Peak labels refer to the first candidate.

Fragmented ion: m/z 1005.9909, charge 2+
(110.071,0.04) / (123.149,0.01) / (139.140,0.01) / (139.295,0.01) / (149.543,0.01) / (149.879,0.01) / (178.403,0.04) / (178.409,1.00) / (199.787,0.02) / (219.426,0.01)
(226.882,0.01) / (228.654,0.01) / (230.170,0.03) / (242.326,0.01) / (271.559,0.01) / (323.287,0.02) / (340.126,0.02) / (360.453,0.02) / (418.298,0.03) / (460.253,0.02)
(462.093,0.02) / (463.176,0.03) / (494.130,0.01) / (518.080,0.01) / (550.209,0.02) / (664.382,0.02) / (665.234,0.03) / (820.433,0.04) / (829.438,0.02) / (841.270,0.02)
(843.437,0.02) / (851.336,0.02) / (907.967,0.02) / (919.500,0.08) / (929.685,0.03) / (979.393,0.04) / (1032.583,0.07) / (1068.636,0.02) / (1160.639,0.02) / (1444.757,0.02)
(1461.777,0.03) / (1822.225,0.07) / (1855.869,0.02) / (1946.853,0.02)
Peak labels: y3 at 463.176; y4 at 550.209; y5 at 665.234; y7 at 851.336; y9 at 979.393; b1 at 418.298; b4 at 820.433; b5 at 919.500; b6 at 1032.583; b8 at 1160.639; b11 at 1461.777; b13^2+ at 843.437; b11-17 at 1444.757; b14-18^2+ at 907.967; a3 at 664.382; internal DSH at 340.126; H immonium at 110.071
Candidates:
1) [+304.2071]-LNC[+57.0215]QVIGASVDSHFC[+57.0215] | 99%
Chemical formula: C79[13C]7H136N22[15N]2O27S2
Precursor mass error: +2.4 ppm
Share of listed intensity explained: 26%
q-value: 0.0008
From protein: Peroxiredoxin-1 (PRDX1, Q06830)
Protein positions: 69-83
Protein's organism: Homo sapiens
Peptide ends: one end was not made by the enzyme
Residues whose order the peaks leave open: N2-Q4, G7-A8, S9-V10, F14-C15

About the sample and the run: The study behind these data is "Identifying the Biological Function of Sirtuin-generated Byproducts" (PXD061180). Source species: Homo sapiens. Sample conditions: strain: HCT116; material: cell lysate; extract: soluble fraction after 48-58 °C heat gradient; multiplexed treatments: water control, O-acetyl-ADP-ribose, ADP-ribose, nicotinamide, NAD, AMP (1 mM each). The protease used was trypsin. The fragmentation method was HCD, and the measurements were made on Orbitrap Fusion Lumos.